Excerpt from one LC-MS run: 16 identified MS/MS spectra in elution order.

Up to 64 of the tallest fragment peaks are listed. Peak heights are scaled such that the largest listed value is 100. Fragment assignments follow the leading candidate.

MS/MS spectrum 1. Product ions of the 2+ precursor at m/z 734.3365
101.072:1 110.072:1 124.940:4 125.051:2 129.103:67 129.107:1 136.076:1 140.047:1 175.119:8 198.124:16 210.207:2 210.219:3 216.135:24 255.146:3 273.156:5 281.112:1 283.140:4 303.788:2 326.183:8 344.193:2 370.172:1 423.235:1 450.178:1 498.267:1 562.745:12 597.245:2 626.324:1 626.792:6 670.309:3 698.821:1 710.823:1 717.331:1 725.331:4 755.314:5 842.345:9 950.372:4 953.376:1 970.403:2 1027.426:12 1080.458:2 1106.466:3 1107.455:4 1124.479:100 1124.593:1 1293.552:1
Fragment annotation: 1124.479 [y10] | 216.135 [SK internal] | 198.124 [SK-H2O internal] | 562.745 [y10++] | 1027.426 [y9] | 842.345 [y7] | 175.119 [y1] | 326.183 [b4-H2O] | 626.792 [y11++] | 755.314 [y6] | 273.156 [GSK internal] | 1107.455 [y10-NH3] | 725.331 [prec-H2O++] | 283.140 [PGQ internal] | 1106.466 [y10-H2O] | 255.146 [GSK-H2O internal] | 670.309 [y12++] | 344.193 [b4] | 970.403 [y8] | 597.245 [y4] | 626.324 [b7] | 101.072 [a2] | 423.235 [b5-H2O] | 450.178 [y3] | 1293.552 [b13] | 953.376 [y8-NH3] | 370.172 [PGQS internal] | 698.821 [y13++] | 498.267 [b6]
Rank 1: AGSKPGQSGTFC[Carbamidomethyl]DR
Est. probability: 99%
Competing matches: none close
Bonds covered: 11 of 13
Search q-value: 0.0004
Measured neutral mass: 1466.658 Da

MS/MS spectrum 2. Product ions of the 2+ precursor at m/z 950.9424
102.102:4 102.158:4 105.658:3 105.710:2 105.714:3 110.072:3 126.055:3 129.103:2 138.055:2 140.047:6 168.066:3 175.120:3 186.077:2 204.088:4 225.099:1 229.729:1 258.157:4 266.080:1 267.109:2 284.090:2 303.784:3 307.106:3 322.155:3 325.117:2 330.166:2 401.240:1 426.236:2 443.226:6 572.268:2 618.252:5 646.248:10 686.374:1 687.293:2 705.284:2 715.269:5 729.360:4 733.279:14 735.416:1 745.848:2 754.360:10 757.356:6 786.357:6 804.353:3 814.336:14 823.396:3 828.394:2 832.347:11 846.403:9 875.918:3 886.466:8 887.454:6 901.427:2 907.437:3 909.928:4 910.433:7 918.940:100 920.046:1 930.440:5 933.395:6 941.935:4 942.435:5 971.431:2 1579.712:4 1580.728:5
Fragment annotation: 918.940 [prec-CH4SO++] | 754.360 [y12-CH4SO++] | 786.357 [y12++] | 942.435 [prec-NH3++] | 930.440 [b8] | 1580.728 [b13 iso1] | 941.935 [prec-H2O++] | 1579.712 [b13] | 258.157 [y2-CH4SO] | 907.437 [y7-CH4SO] | 175.120 [y1] | 322.155 [y2] | 330.166 [b3] | 971.431 [y7] | 686.374 [b6]
Rank 1: ITDVKEEDSNRYEM[Oxidation]R
Est. probability: 90%
Competing matches: none close
Bonds covered: 5 of 14
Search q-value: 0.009
Measured neutral mass: 1899.870 Da

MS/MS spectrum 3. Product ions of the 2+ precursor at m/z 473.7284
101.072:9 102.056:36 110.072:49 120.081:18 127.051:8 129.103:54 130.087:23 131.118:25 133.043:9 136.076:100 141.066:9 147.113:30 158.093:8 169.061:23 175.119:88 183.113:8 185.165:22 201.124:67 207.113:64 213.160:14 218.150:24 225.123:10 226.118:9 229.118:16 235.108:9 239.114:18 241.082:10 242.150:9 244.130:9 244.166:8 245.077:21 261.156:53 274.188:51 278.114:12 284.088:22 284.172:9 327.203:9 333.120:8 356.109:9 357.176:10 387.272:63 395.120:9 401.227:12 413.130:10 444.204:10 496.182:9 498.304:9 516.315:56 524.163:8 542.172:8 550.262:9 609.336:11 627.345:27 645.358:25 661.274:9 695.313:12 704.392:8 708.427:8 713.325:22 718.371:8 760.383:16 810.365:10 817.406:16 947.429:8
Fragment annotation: 175.119 [y1] | 387.272 [y3] | 516.315 [y4] | 274.188 [y2] | 102.056 [a1] | 627.345 [y5-H2O] | 645.358 [y5] | 169.061 [b2-H2O] | 284.088 [b3-H2O] | 817.406 [y7] | 760.383 [y6] | 413.130 [b4-H2O] | 498.304 [y4-H2O] | 542.172 [b5-H2O] | 158.093 [y1-NH3]
Rank 1: EGDEELVR
Est. probability: 99%
Competing matches: none close
Bonds covered: 7 of 7
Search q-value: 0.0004
Measured neutral mass: 945.442 Da

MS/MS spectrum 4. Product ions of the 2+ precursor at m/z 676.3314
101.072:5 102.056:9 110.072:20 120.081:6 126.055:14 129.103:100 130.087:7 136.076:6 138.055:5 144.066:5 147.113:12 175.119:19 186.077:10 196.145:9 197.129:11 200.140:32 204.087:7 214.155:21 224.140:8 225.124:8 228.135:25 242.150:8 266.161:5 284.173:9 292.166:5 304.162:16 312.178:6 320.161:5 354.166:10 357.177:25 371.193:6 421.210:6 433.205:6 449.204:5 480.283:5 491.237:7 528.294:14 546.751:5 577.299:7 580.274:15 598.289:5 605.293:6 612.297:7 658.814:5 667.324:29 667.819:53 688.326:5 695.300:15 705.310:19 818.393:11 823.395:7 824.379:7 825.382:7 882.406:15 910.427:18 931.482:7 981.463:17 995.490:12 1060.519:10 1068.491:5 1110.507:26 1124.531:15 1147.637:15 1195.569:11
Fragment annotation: 667.819 [prec-NH3++] | 667.324 [prec-H2O++] | 1110.507 [y9] | 214.155 [a2] | 175.119 [y1] | 910.427 [y7] | 981.463 [y8] | 304.162 [y2] | 695.300 [y5] | 580.274 [y4] | 354.166 [b3-NH3] | 102.056 [immonium E] | 225.124 [b2-NH3] | 224.140 [b2-H2O] | 242.150 [b2] | 823.395 [y6] | 491.237 [y8++] | 612.297 [y10++] | 120.081 [immonium F] | 371.193 [b3] | 433.205 [y3] | 101.072 [a1] | 546.751 [y9-H2O++]
Rank 1: QLEASKDFEER
Est. probability: 99%
Competing matches: none close
Bonds covered: 10 of 10
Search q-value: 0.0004
Measured neutral mass: 1350.648 Da

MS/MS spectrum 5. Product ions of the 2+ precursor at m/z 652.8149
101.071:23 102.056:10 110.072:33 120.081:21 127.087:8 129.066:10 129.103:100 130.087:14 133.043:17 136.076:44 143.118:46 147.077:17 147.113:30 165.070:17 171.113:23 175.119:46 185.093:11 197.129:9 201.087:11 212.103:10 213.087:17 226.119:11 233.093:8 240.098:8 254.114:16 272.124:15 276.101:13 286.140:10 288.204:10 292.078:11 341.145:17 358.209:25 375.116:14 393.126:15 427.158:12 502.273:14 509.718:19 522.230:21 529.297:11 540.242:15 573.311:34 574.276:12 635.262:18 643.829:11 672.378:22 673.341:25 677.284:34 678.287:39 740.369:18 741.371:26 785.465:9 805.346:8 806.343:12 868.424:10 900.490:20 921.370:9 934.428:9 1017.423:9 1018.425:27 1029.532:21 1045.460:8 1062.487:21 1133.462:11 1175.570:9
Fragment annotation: 175.119 [y1] | 573.311 [y5] | 101.071 [immonium Q] | 672.378 [y6] | 1029.532 [y9] | 900.490 [y8] | 341.145 [b3-CH4SO] | 502.273 [y4] | 276.101 [b2] | 102.056 [immonium E] | 212.103 [b2-CH4SO] | 785.465 [y7]
Rank 1: M[Oxidation]QEDLVAAQQR
Est. probability: 90%
Competing matches: none close
Bonds covered: 7 of 10
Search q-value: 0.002
Measured neutral mass: 1303.615 Da

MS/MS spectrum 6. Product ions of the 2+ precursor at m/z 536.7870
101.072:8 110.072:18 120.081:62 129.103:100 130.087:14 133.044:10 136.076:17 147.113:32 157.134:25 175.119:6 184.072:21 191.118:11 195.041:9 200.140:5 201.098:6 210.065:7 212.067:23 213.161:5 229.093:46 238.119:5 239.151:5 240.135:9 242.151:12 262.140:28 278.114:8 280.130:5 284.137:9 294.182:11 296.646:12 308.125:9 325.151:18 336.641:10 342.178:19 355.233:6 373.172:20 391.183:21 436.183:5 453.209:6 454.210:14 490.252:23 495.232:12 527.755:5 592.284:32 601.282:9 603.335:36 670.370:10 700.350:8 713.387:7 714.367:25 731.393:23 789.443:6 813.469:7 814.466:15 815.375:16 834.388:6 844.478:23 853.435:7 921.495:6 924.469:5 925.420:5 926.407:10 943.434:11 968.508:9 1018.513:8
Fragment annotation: 129.103 [y1-H2O] | 229.093 [b2] | 603.335 [y5] | 147.113 [y1] | 262.140 [y2] | 714.367 [y6-NH3] | 490.252 [y4] | 844.478 [y7] | 731.393 [y6] | 212.067 [b2-NH3] | 391.183 [y3] | 373.172 [y3-H2O] | 342.178 [b3] | 325.151 [b3-NH3] | 130.087 [y1-NH3] | 101.072 [immonium Q] | 713.387 [y6-H2O] | 453.209 [b4-NH3] | 355.233 [LQL internal] | 201.098 [a2]
Rank 1: NNLQLVEDK
Est. probability: 99%
Competing matches: none close
Bonds covered: 7 of 8
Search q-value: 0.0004
Measured neutral mass: 1071.559 Da

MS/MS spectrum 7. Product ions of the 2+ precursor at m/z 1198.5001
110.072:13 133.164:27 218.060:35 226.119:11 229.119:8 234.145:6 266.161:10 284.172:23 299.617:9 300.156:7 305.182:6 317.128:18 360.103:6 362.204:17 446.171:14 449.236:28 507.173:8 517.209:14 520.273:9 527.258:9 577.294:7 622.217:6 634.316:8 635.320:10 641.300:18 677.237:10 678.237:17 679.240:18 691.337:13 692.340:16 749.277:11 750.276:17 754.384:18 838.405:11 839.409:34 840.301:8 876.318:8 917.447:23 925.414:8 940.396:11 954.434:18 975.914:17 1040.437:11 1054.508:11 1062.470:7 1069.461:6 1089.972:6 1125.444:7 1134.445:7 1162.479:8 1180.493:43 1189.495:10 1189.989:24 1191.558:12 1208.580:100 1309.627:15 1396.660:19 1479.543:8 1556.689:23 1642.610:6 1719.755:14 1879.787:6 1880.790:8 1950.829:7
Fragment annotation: 1208.580 [y10] | 218.060 [b2] | 1189.989 [prec-NH3++] | 917.447 [y7] | 284.172 [y2] | 1556.689 [y13] | 1396.660 [y12] | 317.128 [b3] | 641.300 [y5] | 754.384 [y6] | 975.914 [y16++] | 1309.627 [y11] | 517.209 [b5] | 1719.755 [y14] | 446.171 [b4] | 110.072 [immonium H] | 1191.558 [y10-NH3] | 1054.508 [y8] | 940.396 [y15++] | 1040.437 [y17++] | 677.237 [b6] | 266.161 [y2-H2O] | 1189.495 [prec-H2O++] | 527.258 [y4] | 229.119 [VE internal] | 1880.790 [y15 iso1] | 840.301 [b7] | 1479.543 [b13] | 1125.444 [b19++] | 300.156 [VEA internal] | 1950.829 [y16] | 1879.787 [y15] | 1089.972 [y18++] | 1642.610 [b14]
Rank 1: GC[Carbamidomethyl]VEAC[Carbamidomethyl]YC[Carbamidomethyl]STPGHYLNNEHK
Est. probability: 99%
Competing matches: none close
Bonds covered: 16 of 19
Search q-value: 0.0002
Measured neutral mass: 2394.986 Da

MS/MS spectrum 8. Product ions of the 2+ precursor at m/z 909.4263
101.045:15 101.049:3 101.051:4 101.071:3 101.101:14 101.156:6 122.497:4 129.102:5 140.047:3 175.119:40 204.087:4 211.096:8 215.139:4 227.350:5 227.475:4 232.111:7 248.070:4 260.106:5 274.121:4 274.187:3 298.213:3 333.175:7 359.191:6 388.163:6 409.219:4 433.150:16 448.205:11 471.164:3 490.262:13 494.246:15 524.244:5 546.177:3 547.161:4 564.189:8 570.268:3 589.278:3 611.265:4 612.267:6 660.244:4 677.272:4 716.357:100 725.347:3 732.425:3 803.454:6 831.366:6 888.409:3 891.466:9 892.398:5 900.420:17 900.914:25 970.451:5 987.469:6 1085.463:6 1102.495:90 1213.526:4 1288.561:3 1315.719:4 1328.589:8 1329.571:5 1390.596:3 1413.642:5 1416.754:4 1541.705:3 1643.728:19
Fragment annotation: 716.357 [y6] | 1102.495 [b9] | 175.119 [y1] | 900.914 [prec-NH3++] | 1643.728 [b14] | 900.420 [prec-H2O++] | 490.262 [y4] | 1328.589 [b11] | 232.111 [a2] | 987.469 [b8] | 1085.463 [b9-NH3] | 388.163 [b3] | 831.366 [b7] | 260.106 [b2] | 970.451 [b8-NH3] | 101.071 [immonium Q] | 1541.705 [y13-NH3] | 570.268 [b5-H2O]
Rank 1: C[Carbamidomethyl]VQSLQDRDPESLDR
Est. probability: 99%
Competing matches: none close
Bonds covered: 7 of 14
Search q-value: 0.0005
Measured neutral mass: 1816.838 Da

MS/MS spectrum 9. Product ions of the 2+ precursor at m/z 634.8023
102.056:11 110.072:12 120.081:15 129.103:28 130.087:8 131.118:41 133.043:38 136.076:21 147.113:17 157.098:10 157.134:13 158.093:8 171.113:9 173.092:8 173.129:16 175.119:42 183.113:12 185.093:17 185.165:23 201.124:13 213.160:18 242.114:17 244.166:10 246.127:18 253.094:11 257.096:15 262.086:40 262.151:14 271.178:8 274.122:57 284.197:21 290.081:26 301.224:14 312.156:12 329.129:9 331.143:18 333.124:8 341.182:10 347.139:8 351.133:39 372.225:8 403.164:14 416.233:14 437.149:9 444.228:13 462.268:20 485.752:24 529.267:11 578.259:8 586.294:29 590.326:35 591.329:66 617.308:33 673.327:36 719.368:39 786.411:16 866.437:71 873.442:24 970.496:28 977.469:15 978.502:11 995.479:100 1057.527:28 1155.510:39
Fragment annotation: 995.479 [y8] | 866.437 [y7] | 274.122 [b2] | 175.119 [y1] | 1155.510 [y9] | 719.368 [y6] | 133.043 [immonium C(cam)] | 590.326 [y5] | 462.268 [y4] | 246.127 [a2] | 977.469 [y8-H2O] | 120.081 [immonium F] | 403.164 [b3] | 262.151 [y2] | 102.056 [immonium E] | 437.149 [C[Carbamidomethyl]EF internal] | 158.093 [y1-NH3] | 578.259 [y9++]
Rank 1: IC[Carbamidomethyl]EFEQSISR
Est. probability: 99%
Competing matches: none close
Bonds covered: 8 of 9
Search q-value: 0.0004
Measured neutral mass: 1267.590 Da

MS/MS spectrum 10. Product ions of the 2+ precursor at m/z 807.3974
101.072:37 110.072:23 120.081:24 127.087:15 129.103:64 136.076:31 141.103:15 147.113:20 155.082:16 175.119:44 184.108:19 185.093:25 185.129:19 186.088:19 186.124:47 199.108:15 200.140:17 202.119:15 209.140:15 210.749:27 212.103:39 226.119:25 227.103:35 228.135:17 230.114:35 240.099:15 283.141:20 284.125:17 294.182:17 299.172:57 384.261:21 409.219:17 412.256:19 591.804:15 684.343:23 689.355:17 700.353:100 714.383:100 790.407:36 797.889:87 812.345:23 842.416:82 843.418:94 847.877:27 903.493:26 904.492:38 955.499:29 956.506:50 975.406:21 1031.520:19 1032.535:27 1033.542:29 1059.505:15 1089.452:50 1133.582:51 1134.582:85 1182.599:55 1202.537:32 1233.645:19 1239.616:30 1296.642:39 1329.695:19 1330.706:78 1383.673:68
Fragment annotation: 129.103 [y1-H2O] | 299.172 [b3] | 1089.452 [y9] | 1202.537 [y10] | 136.076 [immonium Y] | 903.493 [b8] | 812.345 [y7] | 975.406 [y8] | 384.261 [a4] | 147.113 [y1] | 185.129 [b2] | 412.256 [b4]
Rank 1: LANLINYTSETC[Carbamidomethyl]SK
Est. probability: 90%
Competing matches: none close
Bonds covered: 8 of 13
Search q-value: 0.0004
Measured neutral mass: 1612.780 Da

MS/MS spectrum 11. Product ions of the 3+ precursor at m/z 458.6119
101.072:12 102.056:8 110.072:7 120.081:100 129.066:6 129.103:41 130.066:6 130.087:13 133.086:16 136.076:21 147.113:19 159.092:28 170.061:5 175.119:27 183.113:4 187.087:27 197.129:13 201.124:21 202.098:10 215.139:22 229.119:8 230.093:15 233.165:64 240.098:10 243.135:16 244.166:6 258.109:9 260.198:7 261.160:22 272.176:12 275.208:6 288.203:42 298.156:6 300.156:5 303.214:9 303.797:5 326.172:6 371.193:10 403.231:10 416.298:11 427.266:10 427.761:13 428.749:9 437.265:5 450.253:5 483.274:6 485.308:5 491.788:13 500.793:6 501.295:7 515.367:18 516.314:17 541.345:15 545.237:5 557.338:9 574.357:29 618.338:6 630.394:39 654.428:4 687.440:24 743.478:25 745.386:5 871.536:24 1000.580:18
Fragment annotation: 120.081 [immonium F] | 233.165 [a2] | 630.394 [y5] | 175.119 [y1] | 743.478 [y6] | 871.536 [y7] | 261.160 [b2] | 215.139 [LE-CO internal] | 201.124 [ID-CO internal] | 1000.580 [y8] | 515.367 [y4] | 243.135 [LE internal] | 427.761 [y7-NH3++] | 491.788 [y8-H2O++] | 101.072 [immonium Q] | 416.298 [y3] | 427.266 [y7-H2O++] | 240.098 [EQ-H2O internal] | 371.193 [LEQ internal] | 303.214 [y2] | 557.338 [y9++] | 258.109 [EQ internal] | 102.056 [immonium E] | 229.119 [ID internal] | 501.295 [y8++ iso1] | 500.793 [y8++]
Rank 1: LFLEQIDVIKR
Est. probability: 99%
Competing matches: none close
Bonds covered: 9 of 10
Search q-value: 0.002
Measured neutral mass: 1372.814 Da

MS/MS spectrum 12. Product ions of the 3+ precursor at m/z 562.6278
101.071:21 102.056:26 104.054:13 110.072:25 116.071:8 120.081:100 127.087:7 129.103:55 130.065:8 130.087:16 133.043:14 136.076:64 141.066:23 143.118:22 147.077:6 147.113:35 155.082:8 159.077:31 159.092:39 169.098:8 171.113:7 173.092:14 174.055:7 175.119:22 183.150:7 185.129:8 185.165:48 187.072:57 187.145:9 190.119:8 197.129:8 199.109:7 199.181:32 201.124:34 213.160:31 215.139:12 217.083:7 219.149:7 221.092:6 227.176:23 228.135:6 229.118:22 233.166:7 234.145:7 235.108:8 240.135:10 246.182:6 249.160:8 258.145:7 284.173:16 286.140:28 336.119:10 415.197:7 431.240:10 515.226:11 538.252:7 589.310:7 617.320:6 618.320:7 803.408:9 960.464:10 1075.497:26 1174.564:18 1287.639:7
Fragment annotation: 120.081 [immonium F] | 187.072 [b2] | 129.103 [y1-H2O] | 159.092 [immonium W] | 147.113 [y1] | 159.077 [a2] | 286.140 [b3] | 102.056 [immonium E] | 1075.497 [y8] | 110.072 [immonium H] | 101.071 [immonium Q] | 1174.564 [y9] | 130.087 [y1-NH3] | 284.173 [y2] | 431.240 [y3] | 960.464 [y7] | 1287.639 [y10] | 258.145 [a3] | 538.252 [y8++] | 617.320 [y4]
Rank 1: GEVIIVDTNQWFHK
Est. probability: 99%
Competing matches: none close
Bonds covered: 10 of 13
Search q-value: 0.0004
Measured neutral mass: 1684.862 Da

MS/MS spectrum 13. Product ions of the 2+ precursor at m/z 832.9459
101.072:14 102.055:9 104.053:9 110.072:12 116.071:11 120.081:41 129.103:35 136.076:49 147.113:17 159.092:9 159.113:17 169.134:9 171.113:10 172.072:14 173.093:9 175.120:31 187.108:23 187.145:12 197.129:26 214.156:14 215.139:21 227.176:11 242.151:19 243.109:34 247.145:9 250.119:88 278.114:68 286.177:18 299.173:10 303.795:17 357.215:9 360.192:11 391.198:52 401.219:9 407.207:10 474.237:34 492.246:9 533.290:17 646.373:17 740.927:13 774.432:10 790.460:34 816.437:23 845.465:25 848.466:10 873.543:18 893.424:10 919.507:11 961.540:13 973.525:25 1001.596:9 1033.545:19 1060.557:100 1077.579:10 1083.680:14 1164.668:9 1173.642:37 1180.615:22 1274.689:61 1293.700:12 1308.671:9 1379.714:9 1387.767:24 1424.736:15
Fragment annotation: 1060.557 [y9] | 250.119 [a2] | 278.114 [b2] | 1274.689 [y11] | 391.198 [b3] | 136.076 [immonium Y] | 1173.642 [y10] | 474.237 [b4-H2O] | 175.120 [y1] | 197.129 [LT-H2O internal] | 845.465 [y7] | 973.525 [y8] | 1387.767 [y12] | 215.139 [LT internal] | 242.151 [QL internal] | 646.373 [y5] | 533.290 [y4] | 101.072 [immonium Q] | 214.156 [QL-CO internal] | 187.145 [LT-CO internal] | 774.432 [y6] | 492.246 [b4] | 104.053 [immonium M]
Rank 1: NYLTISQAQLNMLR
Est. probability: 99%
Competing matches: none close
Bonds covered: 10 of 13
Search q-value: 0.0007
Measured neutral mass: 1663.877 Da

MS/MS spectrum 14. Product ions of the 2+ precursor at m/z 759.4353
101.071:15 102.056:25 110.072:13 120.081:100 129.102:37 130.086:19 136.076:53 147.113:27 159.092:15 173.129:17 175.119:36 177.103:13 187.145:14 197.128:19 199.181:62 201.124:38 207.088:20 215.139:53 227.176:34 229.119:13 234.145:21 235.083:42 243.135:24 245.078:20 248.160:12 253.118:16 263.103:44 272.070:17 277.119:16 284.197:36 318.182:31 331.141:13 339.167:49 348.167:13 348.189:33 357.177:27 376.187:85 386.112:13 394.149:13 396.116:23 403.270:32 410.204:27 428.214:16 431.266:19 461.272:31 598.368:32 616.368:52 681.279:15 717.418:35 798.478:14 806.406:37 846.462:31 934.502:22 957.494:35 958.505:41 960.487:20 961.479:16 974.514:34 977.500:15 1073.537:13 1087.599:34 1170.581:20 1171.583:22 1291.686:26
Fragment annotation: 120.081 [immonium F] | 199.181 [a2] | 616.368 [y6] | 958.505 [y9-NH3 iso1] | 129.102 [y1-H2O] | 284.197 [b3] | 717.418 [y7] | 957.494 [y9-NH3] | 974.514 [y9] | 227.176 [b2] | 1087.599 [y10] | 403.270 [a4] | 846.462 [y8] | 318.182 [LGF internal] | 147.113 [y1] | 357.177 [TPSA internal] | 1291.686 [y12] | 102.056 [immonium E] | 431.266 [b4] | 130.086 [y1-NH3] | 101.071 [immonium Q] | 248.160 [y2]
Rank 1: LLGFLQETPSALTK
Est. probability: 99%
Competing matches: none close
Bonds covered: 9 of 13
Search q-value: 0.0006
Measured neutral mass: 1516.856 Da

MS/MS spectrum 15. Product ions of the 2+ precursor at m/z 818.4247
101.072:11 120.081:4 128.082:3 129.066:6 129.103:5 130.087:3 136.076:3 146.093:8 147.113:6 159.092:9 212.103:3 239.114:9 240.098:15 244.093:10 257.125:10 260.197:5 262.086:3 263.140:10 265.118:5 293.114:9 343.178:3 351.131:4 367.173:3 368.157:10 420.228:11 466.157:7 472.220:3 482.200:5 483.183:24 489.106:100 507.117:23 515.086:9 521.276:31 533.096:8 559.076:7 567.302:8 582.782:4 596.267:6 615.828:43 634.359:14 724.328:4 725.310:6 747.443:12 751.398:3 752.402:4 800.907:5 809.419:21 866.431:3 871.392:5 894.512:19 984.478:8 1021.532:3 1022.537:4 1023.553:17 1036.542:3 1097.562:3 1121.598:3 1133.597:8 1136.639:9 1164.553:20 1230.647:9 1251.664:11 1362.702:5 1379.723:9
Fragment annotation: 521.276 [y4] | 483.183 [b4-NH3] | 809.419 [prec-H2O++] | 894.512 [y7] | 1023.553 [y8] | 240.098 [b2-NH3] | 634.359 [y5] | 747.443 [y6] | 420.228 [y3] | 1251.664 [y10] | 101.072 [a1] | 368.157 [b3-NH3] | 244.093 [QD internal] | 257.125 [b2] | 239.114 [b2-H2O] | 1379.723 [y11] | 1136.639 [y9] | 984.478 [b8-H2O] | 147.113 [y1] | 596.267 [b5-NH3] | 725.310 [b6-NH3] | 129.103 [y1-H2O] | 482.200 [b4-H2O] | 1362.702 [y11-NH3] | 260.197 [y2] | 871.392 [b7-H2O] | 120.081 [immonium F] | 724.328 [b6-H2O] | 130.087 [y1-NH3] | 367.173 [b3-H2O] | 262.086 [TC[Carbamidomethyl] internal] | 1097.562 [b9-H2O]
Rank 1: QQQDLEFLITC[Carbamidomethyl]IK
Est. probability: 99%
Competing matches: none close
Bonds covered: 11 of 12
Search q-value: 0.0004
Measured neutral mass: 1634.835 Da

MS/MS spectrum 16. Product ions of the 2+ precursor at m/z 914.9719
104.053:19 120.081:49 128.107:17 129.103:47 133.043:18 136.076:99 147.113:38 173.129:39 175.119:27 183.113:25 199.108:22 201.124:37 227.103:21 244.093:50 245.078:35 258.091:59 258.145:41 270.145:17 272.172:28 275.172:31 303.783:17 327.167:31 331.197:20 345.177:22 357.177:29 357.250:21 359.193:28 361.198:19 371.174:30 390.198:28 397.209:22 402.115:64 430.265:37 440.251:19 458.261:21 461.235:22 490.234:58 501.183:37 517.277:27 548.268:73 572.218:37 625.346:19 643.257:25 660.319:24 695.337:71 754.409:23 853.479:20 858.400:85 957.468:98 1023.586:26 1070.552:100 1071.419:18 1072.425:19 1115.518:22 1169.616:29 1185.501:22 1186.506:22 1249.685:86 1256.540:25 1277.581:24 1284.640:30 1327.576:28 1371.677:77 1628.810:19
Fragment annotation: 1070.552 [y9] | 136.076 [immonium Y] | 957.468 [y8] | 858.400 [y7] | 1371.677 [y12] | 548.268 [y5] | 695.337 [y6] | 244.093 [DQ internal] | 120.081 [immonium F] | 129.103 [y1-H2O] | 258.145 [y2-NH3] | 173.129 [a2] | 147.113 [y1] | 430.265 [a5] | 201.124 [b2] | 327.167 [b4-H2O] | 275.172 [y2] | 1284.640 [y11] | 1169.616 [y10] | 359.193 [TSGL internal] | 390.198 [y3] | 183.113 [b2-H2O] | 660.319 [b7] | 461.235 [y4] | 345.177 [b4] | 458.261 [b5] | 1628.810 [y15] | 440.251 [b5-H2O] | 270.145 [b3-H2O]
Rank 1: VTSGLSDVIVYFSADQK
Est. probability: 99%
Competing matches: none close
Bonds covered: 14 of 16
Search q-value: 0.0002
Measured neutral mass: 1827.929 Da

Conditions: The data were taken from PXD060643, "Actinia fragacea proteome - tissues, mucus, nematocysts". The sample was taken from Actinia fragacea. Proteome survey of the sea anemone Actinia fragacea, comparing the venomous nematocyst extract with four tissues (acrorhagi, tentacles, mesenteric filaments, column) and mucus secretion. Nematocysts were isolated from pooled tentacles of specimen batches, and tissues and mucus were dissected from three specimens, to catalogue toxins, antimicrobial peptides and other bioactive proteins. Conditions of this sample: extract: SDT buffer protein extract, trypsin digest. Digest: trypsin. MS/MS on Q Exactive HF, fragmentation by HCD.